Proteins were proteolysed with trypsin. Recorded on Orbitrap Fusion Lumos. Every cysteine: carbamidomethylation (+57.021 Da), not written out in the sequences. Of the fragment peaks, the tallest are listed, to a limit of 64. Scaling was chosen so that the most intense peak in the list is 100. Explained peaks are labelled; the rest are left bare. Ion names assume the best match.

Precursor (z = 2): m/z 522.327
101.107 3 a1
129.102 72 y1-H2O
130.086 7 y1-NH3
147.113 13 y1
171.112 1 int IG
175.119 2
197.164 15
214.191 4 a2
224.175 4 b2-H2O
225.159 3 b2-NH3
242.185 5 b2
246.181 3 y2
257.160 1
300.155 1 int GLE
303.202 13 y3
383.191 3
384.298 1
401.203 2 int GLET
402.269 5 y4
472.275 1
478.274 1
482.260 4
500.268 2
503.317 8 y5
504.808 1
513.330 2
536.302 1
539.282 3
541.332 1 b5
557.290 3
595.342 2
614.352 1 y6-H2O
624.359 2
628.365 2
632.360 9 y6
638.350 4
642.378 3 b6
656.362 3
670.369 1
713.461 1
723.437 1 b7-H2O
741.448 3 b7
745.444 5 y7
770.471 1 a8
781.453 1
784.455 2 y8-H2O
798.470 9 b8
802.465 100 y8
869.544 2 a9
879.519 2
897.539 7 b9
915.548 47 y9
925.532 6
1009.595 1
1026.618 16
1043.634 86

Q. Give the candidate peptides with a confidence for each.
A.
1. KIGLETVGVK: secure